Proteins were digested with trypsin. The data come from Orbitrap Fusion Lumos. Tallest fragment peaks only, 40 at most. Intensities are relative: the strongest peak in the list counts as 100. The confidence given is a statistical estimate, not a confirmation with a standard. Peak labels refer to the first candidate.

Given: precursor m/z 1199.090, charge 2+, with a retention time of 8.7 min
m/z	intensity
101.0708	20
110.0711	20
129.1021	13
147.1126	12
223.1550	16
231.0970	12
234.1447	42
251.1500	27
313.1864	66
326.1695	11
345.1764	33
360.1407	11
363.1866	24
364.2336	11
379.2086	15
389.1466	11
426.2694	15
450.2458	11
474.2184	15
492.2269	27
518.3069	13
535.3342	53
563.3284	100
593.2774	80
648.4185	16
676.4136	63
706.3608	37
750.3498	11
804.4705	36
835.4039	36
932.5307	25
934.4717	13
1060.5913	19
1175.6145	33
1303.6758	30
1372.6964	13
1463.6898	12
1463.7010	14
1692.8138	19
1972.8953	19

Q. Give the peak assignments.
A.
* 147.11 = y1 +K
* 234.14 = y2 +S
* 363.19 = y3 +E
* 492.23 = y4 +E
* 593.28 = y5 +T
* 706.36 = y6 +I
* 835.40 = y7 +E
* 934.47 = y8 +V
* 313.19 = b3 +LAQ
* 426.27 = b4 +I
* 563.33 = b5 +H
* 676.41 = b6 +I
* 804.47 = b7 +Q
* 932.53 = b8 +Q
* 1060.59 = b9 +Q
* 1175.61 = b10 +D
* 1303.68 = b11 +Q
* 1463.70 = b12 +C[Carbamidomethyl]
* 129.10 = y1-H2O
* 345.18 = y3-H2O
* 474.22 = y4-H2O
* 535.33 = a5
* 648.42 = a6
* 223.16 = internal IH-CO
* 231.10 = internal TE
* 251.15 = internal IH
* 360.14 = internal TEE
* 364.23 = internal IHI
* 379.21 = internal QIH
* 389.15 = internal C[Carbamidomethyl]VE
* 450.25 = internal AQIH
* 101.07 = Q immonium
* 110.07 = H immonium

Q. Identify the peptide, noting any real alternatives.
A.
* LAQIHIQQQDQC[Carbamidomethyl]VEITEESK	high

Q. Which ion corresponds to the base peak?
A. The ion at m/z 563.3284 is b5, corresponding to the first 5 residues (LAQIH), charge 1+.

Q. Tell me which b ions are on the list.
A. b3, b4, b5, b6, b7, b8, b9, b10, b11 and b12.